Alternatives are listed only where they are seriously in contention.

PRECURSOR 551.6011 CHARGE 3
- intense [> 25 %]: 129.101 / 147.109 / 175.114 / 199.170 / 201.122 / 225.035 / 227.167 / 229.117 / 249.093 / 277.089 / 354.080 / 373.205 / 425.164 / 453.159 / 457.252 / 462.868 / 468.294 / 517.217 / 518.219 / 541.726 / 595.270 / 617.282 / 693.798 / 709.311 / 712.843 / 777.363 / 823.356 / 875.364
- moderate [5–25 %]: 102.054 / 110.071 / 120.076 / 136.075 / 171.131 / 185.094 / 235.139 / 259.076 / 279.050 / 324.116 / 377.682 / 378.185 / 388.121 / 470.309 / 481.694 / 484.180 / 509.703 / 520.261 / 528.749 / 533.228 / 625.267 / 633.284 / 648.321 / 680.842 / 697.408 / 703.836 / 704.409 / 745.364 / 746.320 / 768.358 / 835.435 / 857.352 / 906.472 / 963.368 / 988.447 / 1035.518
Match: VEEM[+15.9949]IEAMADDKKK (confidence 0.90)
Elemental formula: C68H117N17O26S2
Calculated monoisotopic mass: 1651.7797 Da
Intensity explained: 18%
Cleavages seen: 6 of 13
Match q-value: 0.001
Source protein: F-BAR domain-containing protein (HPBE_LOCUS9834, A0A3P7ZEG5)
Observed mass: 1651.781 Da
Order not shown by the fragments: M4-I5, M8-K14
Ion assignments: [(102.05, "imm. E"), (201.12, "a2"), (229.12, "b2"), (648.32, "y11²⁺"), (680.84, "y12-CH4SO²⁺"), (703.84, "y12-H2O²⁺"), (712.84, "y12²⁺"), (745.36, "y13-CH4SO²⁺"), (768.36, "y13-H2O²⁺"), (777.36, "y13²⁺"), (835.44, "y7"), (906.47, "y8"), (1035.52, "y9")]

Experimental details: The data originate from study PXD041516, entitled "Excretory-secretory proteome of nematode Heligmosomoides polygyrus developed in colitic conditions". Sample source (organism): Heligmosomoides polygyrus bakeri. Conditions of this sample: material: excretory-secretory products; time: L4 stage (6 days post infection). enzyme=trypsin. Instrument used: LTQ Orbitrap Elite.